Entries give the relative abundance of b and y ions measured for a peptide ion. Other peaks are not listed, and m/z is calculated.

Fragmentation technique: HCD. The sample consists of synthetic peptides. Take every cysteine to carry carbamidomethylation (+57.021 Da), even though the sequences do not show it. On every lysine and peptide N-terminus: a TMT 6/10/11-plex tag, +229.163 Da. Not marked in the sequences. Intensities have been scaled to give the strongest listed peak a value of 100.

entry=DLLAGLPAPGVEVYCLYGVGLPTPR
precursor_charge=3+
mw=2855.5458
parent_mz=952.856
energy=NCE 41
175.119	11.0 y1
272.172	18.0 y2
345.197	15.0 b1
458.281	24.0 b2
470.272	30.0 y4
571.365	37.0 b3
583.356	15.0 y5
640.378	26.0 y6
642.402	34.0 b4
699.424	99.0 b5
739.446	7.0 y7
796.468	25.0 y8
812.508	100.0 b6
909.561	11.0 b7
959.531	22.0 y9
980.598	53.0 b8
1072.615	9.0 y10
1134.672	8.0 b10
1232.646	14.0 y11
1395.709	14.0 y12
1494.777	3.0 y13
1623.820	5.0 y14
END

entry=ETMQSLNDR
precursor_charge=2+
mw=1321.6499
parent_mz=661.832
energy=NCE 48
175.119	100.0 y1
290.146	9.0 y2
359.213	38.0 b1
404.189	6.0 y3
460.260	53.0 b2
517.273	5.0 y4
591.301	31.0 b3
604.305	5.0 y5
719.360	25.0 b4
732.363	3.0 y6
806.392	11.0 b5
863.404	3.0 y7
964.452	6.0 y8
END

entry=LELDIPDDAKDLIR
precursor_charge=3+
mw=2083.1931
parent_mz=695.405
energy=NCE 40
175.119	38.0 y1
288.203	4.0 y2
343.254	23.0 b1
401.287	39.0 y3
437.290	1.0 y5^2+
472.297	29.0 b2
472.808	35.0 y6^2+
516.314	4.0 y4
530.322	25.0 y7^2+
585.381	10.0 b3
587.835	1.0 y8^2+
636.361	17.0 y9^2+
692.904	18.0 y10^2+
700.408	100.0 b4
750.417	2.0 y11^2+
784.950	1.0 b10^2+
806.959	3.0 y12^2+
813.492	19.0 b5
842.464	22.0 b11^2+
873.572	1.0 y5
899.006	3.0 b12^2+
944.609	7.0 y6
955.548	4.0 b13^2+
1025.572	5.0 b7
1059.636	5.0 y7
1140.599	6.0 b8
1174.663	3.0 y8
1211.636	3.0 b9
1271.716	18.0 y9
1384.800	2.0 y10
1499.827	2.0 y11
END

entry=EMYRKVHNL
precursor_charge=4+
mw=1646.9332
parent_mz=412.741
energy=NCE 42
132.102	25.0 y1
246.145	6.0 y2
359.213	100.0 b1
389.563	81.0 b5^3+
405.212	66.0 b4^2+
422.586	43.0 b6^3+
468.272	27.0 b7^3+
490.253	71.0 b2
506.287	13.0 b8^3+
583.841	7.0 b5^2+
633.376	27.0 b6^2+
645.371	6.0 y8^2+
653.317	23.0 b3
809.418	17.0 b4
END

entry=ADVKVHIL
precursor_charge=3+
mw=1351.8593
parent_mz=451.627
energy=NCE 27
245.186	11.0 y2
382.245	4.0 y3
416.234	5.0 b2
436.784	18.0 b4^2+
469.323	4.0 y6^2+
486.318	100.0 b5^2+
554.848	94.0 b6^2+
611.390	1.0 b7^2+
END

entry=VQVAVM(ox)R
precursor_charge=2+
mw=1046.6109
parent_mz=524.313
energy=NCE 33
175.119	90.0 y1
329.239	52.0 b1
421.223	3.0 y3
457.297	39.0 b2
556.366	49.0 b3
591.328	8.0 y5
627.403	90.0 b4
719.387	29.0 y6
726.471	100.0 b5
873.507	17.0 b6
END

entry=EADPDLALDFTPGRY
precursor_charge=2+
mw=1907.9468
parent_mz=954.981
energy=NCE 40
338.182	2.0 y2
359.213	42.0 b1
395.204	3.0 y3
430.250	22.0 b2
492.257	19.0 y4
545.277	100.0 b3
593.304	4.0 y5
642.330	1.0 b4
740.373	34.0 y6
757.357	29.0 b5
855.400	3.0 y7
870.441	7.0 b6
941.478	8.0 b7
1039.521	2.0 y9
1054.562	1.0 b8
1152.605	9.0 y10
1169.589	5.0 b9
1364.684	9.0 y12
END

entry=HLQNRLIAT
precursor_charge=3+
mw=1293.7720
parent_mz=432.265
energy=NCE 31
120.066	41.0 y1
184.118	5.0 b1^2+
191.103	10.0 y2
240.660	1.0 b2^2+
304.690	3.0 b3^2+
361.711	1.0 b4^2+
367.229	41.0 b1
439.762	100.0 b5^2+
480.313	13.0 b2
496.304	93.0 b6^2+
552.846	90.0 b7^2+
573.372	2.0 y5
588.364	36.0 b8^2+
608.372	5.0 b3
687.415	14.0 y6
722.415	2.0 b4
815.473	8.0 y7
928.557	1.0 y8
991.600	3.0 b6
END

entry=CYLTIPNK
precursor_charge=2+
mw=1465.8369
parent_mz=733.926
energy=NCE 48
376.276	28.0 y1
390.201	100.0 b1
490.319	13.0 y2
553.264	51.0 b2
587.371	35.0 y3
666.348	32.0 b3
700.456	2.0 y4
767.396	14.0 b4
END

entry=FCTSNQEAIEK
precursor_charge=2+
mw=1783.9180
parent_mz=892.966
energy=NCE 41
376.276	100.0 y1
377.239	90.0 b1
505.318	72.0 y2
537.269	77.0 b2
618.402	33.0 y3
638.317	44.0 b3
689.440	40.0 y4
725.349	34.0 b4
818.482	16.0 y5
839.392	51.0 b5
946.541	7.0 y6
967.451	40.0 b6
1060.584	6.0 y7
1096.493	54.0 b7
1147.616	6.0 y8
1167.530	29.0 b8
1248.663	3.0 y9
1280.614	7.0 b9
1408.694	3.0 y10
1409.657	4.0 b10
END

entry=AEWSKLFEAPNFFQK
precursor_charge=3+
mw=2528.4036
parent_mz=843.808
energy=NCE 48
301.207	60.0 b1
376.276	68.0 y1
430.250	100.0 b2
504.334	37.0 y2
530.813	44.0 b5^2+
587.355	29.0 b6^2+
616.329	29.0 b3
651.403	27.0 y3
660.889	19.0 b7^2+
703.361	25.0 b4
725.411	30.0 b8^2+
760.929	6.0 b9^2+
798.471	9.0 y4
809.456	3.0 b10^2+
866.477	3.0 b11^2+
912.514	5.0 y5
1009.567	7.0 y6
1060.619	9.0 b5
1080.604	3.0 y7
1173.703	5.0 b6
1320.772	4.0 b7
1449.814	2.0 b8
END

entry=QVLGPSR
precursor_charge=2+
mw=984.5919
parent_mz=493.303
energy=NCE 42
175.119	77.0 y1
358.229	100.0 b1
359.204	8.0 y3
416.225	28.0 y4
457.297	81.0 b2
529.309	20.0 y5
570.381	51.0 b3
627.403	81.0 b4
628.378	41.0 y6
END